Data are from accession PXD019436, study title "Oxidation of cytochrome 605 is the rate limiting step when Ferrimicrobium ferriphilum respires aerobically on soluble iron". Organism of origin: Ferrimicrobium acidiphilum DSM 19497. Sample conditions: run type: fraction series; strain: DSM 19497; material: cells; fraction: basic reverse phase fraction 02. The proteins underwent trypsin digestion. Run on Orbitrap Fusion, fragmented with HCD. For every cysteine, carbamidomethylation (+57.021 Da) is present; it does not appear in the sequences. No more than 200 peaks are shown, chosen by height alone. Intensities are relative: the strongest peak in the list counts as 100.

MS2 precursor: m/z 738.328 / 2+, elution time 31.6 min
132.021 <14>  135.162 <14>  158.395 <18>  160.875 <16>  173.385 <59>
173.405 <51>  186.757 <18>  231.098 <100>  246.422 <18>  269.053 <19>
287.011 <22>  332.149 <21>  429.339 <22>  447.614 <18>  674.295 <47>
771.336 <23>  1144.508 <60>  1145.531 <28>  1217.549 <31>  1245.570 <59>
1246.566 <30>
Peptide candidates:
1. CRVEEPPFETPD [highly likely, 90%]
PTMs: only the fixed ones; Molecular formula: C63H94N16O23S; Calculated monoisotopic mass: 1474.6398 Da; Explained intensity: 49%; Protein: Glutathione import ATP-binding protein GsiA (gsiA2, A0A0D8FYC1); Position in protein: 298-309; Specificity: one end was not made by the enzyme; Residues the ladder does not order: C1-E5, P7-E9, P11-D12
Fragment matches:
231.098 y2
1144.508 b9
1245.570 b10
674.295 b5
1246.566 b10 M+1
771.336 b6
332.149 y3